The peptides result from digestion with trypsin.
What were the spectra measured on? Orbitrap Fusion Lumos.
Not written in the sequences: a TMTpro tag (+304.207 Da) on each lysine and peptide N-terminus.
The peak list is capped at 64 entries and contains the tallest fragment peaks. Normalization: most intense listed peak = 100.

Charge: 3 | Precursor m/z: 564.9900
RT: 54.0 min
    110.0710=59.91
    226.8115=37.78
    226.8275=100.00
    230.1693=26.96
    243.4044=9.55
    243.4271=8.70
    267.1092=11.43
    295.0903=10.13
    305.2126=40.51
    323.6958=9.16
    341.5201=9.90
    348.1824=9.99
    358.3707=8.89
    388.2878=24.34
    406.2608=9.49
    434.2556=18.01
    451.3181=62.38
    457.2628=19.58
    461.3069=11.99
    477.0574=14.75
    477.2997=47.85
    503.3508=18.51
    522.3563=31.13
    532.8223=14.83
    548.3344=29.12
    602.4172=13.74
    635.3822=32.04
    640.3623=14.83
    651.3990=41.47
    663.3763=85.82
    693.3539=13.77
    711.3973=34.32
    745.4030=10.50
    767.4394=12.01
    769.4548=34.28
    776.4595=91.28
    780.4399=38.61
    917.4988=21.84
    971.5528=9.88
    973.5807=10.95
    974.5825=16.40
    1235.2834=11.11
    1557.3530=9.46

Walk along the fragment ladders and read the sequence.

Precursor m/z = 564.9900, charge = 3+, neutral mass = 1691.948 Da.

y ladder, read from the C-terminal end, beginning with water plus a proton (19.018):
y1 451.3181: +432.3003 = K(+304.21)
y2 522.3563: +71.0382 = A
y3 651.3990: +129.0427 = a mass that would fit E
y4 780.4399: +129.0409 = E
y5 917.4988: +137.0589 = H
MH+ - last y ion: 775.46 = an unread stretch

Here is the b series, read from the N-terminus and starting from a proton (1.007):
b1 406.2608: +405.2535 = T with the terminal +304.21
b2 477.2997: +71.0389 = A
b3 663.3763: +186.0766 = W
b4 776.4595: +113.0832 = L/I

Combined: TAWLHE[129.0427]AK. These steps give only the mass of each gap. Any L could be I.

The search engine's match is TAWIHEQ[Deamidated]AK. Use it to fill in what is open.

- Q[Deamidated]: calculated 129.043, observed 129.0427
Whole peptide: calculated 1691.949 Da, measured 1691.948.

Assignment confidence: firm, 99%
Assigned peaks: 110.0710 is H immonium; 267.1092 is int(HE); 305.2126 is whole tag; 406.2608 is b1; 451.3181 is y1; 457.2628 is b5++; 477.2997 is b2; 522.3563 is y2; 635.3822 is a3; 651.3990 is y3; 663.3763 is b3; 776.4595 is b4; 780.4399 is y4; 917.4988 is y5